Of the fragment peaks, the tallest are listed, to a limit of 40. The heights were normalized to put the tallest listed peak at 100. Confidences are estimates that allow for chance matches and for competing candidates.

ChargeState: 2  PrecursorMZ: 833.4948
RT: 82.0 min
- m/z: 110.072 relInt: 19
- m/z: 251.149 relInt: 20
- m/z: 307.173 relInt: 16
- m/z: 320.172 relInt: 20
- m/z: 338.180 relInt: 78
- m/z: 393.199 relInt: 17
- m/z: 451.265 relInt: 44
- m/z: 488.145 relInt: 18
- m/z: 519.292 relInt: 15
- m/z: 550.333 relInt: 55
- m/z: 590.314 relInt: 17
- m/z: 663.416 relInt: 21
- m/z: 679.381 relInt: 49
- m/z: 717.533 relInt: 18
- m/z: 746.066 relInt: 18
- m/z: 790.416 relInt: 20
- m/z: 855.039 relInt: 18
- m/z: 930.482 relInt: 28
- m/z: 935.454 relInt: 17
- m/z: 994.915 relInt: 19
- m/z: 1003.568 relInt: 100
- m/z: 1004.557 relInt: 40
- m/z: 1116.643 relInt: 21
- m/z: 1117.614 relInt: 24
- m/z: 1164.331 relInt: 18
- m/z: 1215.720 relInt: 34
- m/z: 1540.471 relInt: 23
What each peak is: 679.38 = y6+, 1003.57 = y9+, 1116.64 = y10+, 1215.72 = y11+, 338.18 = b3+, 451.27 = b4+, 550.33 = b5+, 663.42 = b6+, 790.42 = y7-NH3+, 320.17 = b3-H2O+, 251.15 = internal HL, 110.07 = imm. H
Candidate: ISHLVLPVQPENALK(+8)
Match confidence: 90%
Modifications: a heavy SILAC label on K15
Formula: C70[13C]6H128N18[15N]2O21
Intensity explained: 61%
Bonds covered: 5 of 14
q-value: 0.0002
Protein match: Torsin-1A-interacting protein 1 (TOR1AIP1, Q5JTV8)
Position in protein: 564-578
Organism: Homo sapiens

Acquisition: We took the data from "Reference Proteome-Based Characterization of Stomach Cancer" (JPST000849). The biological source of the sample is Homo sapiens. The sample: strain: SNU-1; material: cells; health: stomach cancer; fraction: fraction 7. Digested with trypsin. Recorded with HCD fragmentation (instrument: Q Exactive).